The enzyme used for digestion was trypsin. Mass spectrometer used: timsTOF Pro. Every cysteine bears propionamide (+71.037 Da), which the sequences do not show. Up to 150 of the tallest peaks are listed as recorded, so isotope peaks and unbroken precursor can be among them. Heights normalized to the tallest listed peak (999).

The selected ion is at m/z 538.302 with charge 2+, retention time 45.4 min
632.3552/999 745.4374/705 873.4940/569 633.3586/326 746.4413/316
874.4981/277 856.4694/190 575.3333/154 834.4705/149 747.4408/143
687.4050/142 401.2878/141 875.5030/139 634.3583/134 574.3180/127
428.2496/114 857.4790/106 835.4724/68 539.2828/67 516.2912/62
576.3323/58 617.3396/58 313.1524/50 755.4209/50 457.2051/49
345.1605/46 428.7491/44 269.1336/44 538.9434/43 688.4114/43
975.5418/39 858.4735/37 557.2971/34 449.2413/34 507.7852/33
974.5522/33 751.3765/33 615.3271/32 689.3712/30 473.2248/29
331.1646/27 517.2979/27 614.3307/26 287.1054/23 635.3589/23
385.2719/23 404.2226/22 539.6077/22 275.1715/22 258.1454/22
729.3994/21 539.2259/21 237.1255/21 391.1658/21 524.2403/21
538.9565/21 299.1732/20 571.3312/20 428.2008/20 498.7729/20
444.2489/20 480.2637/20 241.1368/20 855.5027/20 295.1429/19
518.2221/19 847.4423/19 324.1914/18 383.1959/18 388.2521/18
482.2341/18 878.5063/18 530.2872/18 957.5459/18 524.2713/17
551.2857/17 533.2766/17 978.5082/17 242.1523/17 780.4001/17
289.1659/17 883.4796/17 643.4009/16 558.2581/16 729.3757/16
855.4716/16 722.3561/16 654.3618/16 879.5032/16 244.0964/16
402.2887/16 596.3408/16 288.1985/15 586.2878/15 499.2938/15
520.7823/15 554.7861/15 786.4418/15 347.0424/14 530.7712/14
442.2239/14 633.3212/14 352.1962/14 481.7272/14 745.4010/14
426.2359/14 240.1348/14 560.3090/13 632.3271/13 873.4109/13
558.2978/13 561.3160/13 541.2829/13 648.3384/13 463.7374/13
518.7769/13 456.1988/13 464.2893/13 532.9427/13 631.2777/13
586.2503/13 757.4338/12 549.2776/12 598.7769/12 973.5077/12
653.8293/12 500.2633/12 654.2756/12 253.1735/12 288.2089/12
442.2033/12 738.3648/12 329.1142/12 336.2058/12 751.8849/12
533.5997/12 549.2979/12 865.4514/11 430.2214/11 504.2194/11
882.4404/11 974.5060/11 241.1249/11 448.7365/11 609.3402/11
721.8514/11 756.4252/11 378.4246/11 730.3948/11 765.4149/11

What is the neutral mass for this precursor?
Result 1074.589 Da; calc: (m/z − 1.00728) × 2.

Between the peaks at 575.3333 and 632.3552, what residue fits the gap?
A difference of 57.0219 is observed; it matches glycine (G), residue mass 57.0215.

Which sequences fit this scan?
TTQIGCLLR [99%]

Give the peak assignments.
242.1523,QI internal
288.1985,y2
299.1732,QIG internal
313.1524,b3-H2O
331.1646,b3
345.1605,IGC internal
401.2878,y3
402.2887,y3 isotope
426.2359,b4-H2O
444.2489,b4
575.3333,y4
576.3323,y4 isotope
615.3271,y5-NH3
632.3552,y5
633.3586,y5 isotope
634.3583,y5 2nd isotope
635.3589,y5 3rd isotope
745.4374,y6
746.4413,y6 isotope
747.4408,y6 2nd isotope
856.4694,y7-NH3
857.4790,y7-NH3 isotope
873.4940,y7
874.4981,y7 isotope
875.5030,y7 2nd isotope
883.4796,b8-H2O
974.5522,y8
Probable co-eluting peptide: NEFLGELQK (2+), giving y2 275.1715, y4 517.2979, y5 574.3180, y6 687.4050, y7 834.4705